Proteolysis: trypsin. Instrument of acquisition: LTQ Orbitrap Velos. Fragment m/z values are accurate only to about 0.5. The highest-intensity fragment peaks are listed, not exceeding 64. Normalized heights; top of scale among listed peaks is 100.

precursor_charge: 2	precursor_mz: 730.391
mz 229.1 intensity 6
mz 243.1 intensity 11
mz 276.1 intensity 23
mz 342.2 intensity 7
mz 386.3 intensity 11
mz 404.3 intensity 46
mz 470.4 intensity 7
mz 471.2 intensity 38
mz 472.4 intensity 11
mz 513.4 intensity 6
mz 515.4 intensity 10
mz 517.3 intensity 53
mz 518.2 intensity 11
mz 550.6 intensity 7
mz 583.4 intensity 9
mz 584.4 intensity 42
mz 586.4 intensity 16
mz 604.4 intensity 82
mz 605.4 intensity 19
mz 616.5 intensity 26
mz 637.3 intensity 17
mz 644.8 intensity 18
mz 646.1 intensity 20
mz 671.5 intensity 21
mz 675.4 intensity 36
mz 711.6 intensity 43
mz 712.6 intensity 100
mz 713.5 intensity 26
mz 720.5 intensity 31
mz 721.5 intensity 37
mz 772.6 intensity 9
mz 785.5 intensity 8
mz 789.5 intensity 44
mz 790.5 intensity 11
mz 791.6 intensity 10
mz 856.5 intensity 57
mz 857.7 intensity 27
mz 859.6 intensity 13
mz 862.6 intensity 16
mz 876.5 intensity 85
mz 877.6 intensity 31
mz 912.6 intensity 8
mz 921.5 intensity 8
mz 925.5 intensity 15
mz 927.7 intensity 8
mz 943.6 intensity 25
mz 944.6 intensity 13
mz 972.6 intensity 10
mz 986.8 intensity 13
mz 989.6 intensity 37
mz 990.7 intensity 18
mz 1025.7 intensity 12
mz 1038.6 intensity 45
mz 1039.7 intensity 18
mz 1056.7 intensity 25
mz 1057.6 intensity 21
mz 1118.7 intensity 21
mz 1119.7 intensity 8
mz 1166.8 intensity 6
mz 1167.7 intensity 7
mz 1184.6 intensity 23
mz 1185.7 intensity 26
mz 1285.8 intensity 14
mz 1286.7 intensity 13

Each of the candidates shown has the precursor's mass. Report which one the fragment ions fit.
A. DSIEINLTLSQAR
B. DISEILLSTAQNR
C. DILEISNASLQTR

Which one? C, DILEISNASLQTR.

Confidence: high
Peak annotations: 229.1 = b(2), 276.1 = y(2), 342.2 = b(3), 386.3 = y(3)-H2O or y(7)-H2O++, 404.3 = y(3), 471.2 = b(4), 472.4 = b(4) isotope, 517.3 = y(4), 518.2 = y(4) isotope, 584.4 = b(5), 586.4 = y(5)-H2O, 604.4 = y(5), 605.4 = y(5) isotope, 616.5 = y(11)++, 671.5 = b(6), 675.4 = y(6), 721.5 = precursor-H2O++, 785.5 = b(7), 789.5 = y(7), 790.5 = y(7) isotope, 856.5 = b(8), 857.7 = b(8) isotope, 876.5 = y(8), 877.6 = y(8) isotope, 925.5 = b(9)-H2O, 943.6 = b(9), 944.6 = b(9) isotope, 972.6 = y(9)-NH3, 989.6 = y(9), 990.7 = y(9) isotope, 1038.6 = b(10)-H2O, 1039.7 = b(10)-H2O isotope, 1056.7 = b(10), 1057.6 = b(10) isotope, 1118.7 = y(10), 1119.7 = y(10) isotope, 1166.8 = b(11)-H2O, 1167.7 = b(11)-NH3, 1184.6 = b(11), 1285.8 = b(12), 1286.7 = b(12) isotope